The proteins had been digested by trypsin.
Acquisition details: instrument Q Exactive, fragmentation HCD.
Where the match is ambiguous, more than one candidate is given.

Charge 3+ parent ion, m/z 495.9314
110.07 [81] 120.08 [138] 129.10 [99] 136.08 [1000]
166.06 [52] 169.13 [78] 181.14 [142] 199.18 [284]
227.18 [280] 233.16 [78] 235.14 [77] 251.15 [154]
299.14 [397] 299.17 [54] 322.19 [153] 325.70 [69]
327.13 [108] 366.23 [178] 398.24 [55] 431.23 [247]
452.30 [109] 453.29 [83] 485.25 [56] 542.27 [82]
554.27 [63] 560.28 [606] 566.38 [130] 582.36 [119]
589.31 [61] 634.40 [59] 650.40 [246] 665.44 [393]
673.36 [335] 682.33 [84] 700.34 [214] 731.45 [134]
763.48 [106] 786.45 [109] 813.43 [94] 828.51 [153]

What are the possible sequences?
IHAYSQLLESYR[Label:13C(6)] 0.99

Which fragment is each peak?
110.07 immonium H, 136.08 immonium Y, 181.14 y1+, 199.18 internal LL-CO, 227.18 internal LL, 251.15 b2+, 322.19 b3+, 431.23 y3+, 485.25 b4+, 542.27 y4-H2O+, 554.27 b5-H2O+, 560.28 y4+, 673.36 y5+, 682.33 b6-H2O+, 700.34 b6+, 786.45 y6+, 813.43 b7+

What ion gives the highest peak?
It is immonium Y at m/z 136.08: the immonium ion of tyrosine.